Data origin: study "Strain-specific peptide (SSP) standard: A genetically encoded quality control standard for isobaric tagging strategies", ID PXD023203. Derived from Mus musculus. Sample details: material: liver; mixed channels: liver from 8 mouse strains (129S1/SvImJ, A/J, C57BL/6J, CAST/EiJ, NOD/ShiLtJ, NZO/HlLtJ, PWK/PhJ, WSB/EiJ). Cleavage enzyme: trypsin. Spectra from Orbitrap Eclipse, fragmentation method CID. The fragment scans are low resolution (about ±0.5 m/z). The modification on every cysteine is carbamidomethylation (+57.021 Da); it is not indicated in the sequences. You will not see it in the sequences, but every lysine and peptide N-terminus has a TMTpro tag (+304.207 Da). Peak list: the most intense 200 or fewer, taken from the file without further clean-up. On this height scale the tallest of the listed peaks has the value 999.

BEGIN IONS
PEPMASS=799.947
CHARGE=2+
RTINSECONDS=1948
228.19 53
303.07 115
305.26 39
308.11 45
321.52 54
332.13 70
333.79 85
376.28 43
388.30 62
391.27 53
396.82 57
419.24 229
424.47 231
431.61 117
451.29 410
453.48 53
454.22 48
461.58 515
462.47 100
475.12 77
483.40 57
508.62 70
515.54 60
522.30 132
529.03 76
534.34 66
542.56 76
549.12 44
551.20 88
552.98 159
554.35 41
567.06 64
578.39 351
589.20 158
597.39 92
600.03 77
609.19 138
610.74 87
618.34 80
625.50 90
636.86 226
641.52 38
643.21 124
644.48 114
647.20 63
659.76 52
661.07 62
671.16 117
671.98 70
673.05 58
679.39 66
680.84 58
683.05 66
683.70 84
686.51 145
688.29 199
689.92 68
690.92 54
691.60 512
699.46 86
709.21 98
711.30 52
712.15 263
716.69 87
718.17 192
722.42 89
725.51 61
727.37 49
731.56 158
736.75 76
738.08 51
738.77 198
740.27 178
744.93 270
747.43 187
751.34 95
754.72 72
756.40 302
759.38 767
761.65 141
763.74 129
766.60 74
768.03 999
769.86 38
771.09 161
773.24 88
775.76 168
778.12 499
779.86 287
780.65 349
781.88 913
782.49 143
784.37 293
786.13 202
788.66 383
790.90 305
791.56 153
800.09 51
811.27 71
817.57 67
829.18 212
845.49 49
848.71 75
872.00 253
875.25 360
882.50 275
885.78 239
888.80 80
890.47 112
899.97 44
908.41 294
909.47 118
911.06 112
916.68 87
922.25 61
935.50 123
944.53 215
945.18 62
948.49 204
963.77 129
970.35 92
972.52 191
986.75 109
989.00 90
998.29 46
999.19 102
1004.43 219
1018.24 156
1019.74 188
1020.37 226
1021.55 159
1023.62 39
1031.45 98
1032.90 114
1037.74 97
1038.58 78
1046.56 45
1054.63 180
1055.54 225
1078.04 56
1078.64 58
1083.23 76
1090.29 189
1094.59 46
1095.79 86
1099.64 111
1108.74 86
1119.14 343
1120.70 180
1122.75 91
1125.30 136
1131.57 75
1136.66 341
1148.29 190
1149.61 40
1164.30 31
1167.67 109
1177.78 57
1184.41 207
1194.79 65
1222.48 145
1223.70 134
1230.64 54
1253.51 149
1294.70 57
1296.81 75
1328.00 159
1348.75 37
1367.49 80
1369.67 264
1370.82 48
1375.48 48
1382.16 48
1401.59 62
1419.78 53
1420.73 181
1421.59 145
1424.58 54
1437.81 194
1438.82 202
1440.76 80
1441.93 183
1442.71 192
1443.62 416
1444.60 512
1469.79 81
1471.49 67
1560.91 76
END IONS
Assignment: ASDIPSSDAK - 0.99
PTMs: only the fixed ones | Molecular formula: C56[13C]14H117N13[15N]4O24 | Calculated monoisotopic mass: 1597.8808 Da | Bonds covered: 7 of 9 | From protein: Ankycorbin (Rai14, Q9EP71) | Location: 403-412
What each peak is:
m/z 451.29: y1
m/z 522.30: y2
m/z 908.41: y6
m/z 1136.66: y8
m/z 376.28: b1
m/z 578.39: b3
m/z 691.60: b4
m/z 788.66: b5
m/z 944.53: b7-H2O
m/z 790.90: precursor-H2O²⁺
m/z 909.47: y6 13C